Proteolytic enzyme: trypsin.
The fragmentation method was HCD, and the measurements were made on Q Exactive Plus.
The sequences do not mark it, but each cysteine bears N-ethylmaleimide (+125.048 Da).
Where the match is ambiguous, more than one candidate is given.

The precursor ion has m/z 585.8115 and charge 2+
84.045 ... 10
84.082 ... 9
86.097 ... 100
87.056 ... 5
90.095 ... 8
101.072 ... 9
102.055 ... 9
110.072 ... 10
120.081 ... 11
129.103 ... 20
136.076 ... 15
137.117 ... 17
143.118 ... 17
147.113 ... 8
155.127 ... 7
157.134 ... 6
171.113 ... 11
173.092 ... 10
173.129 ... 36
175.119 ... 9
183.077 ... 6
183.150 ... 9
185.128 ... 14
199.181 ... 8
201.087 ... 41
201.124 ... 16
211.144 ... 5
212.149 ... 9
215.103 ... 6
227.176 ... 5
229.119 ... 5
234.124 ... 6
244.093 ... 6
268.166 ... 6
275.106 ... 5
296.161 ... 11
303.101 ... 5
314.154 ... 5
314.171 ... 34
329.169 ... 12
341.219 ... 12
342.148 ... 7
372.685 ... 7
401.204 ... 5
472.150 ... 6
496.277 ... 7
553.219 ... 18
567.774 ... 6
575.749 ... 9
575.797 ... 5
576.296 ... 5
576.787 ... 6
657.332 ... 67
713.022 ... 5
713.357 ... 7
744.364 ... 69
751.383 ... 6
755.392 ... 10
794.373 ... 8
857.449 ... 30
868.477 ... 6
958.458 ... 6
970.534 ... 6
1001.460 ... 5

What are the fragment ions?
175.12 -> y1; 657.33 -> y6; 329.17 -> y6^2; 744.36 -> y7; 372.69 -> y7^2; 857.45 -> y8; 970.53 -> y9; 201.09 -> b2; 314.17 -> b3; 183.08 -> b2-H2O; 296.16 -> b3-H2O; 496.28 -> b5-H2O; 102.06 -> a1; 173.09 -> a2; 157.13 -> int(AL-CO); 173.13 -> int(LS-CO); 185.13 -> int(AL); 199.18 -> int(LL-CO); 201.12 -> int(LS); 227.18 -> int(LL); 84.05 -> E-H2O immonium; 86.10 -> L/I immonium; 87.06 -> N immonium

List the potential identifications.
EALLSPANAER (99%)

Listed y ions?
y1, y6, y7, y8 and y9.

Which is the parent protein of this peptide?
Coenzyme Q8 (Coq8, Q9VYI6), residues 270 to 280.

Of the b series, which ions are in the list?
b2 and b3.

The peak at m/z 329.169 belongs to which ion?
The peak at m/z 329.169 is assigned to y6^2, which represents the last 6 residues (PANAER), charge 2+.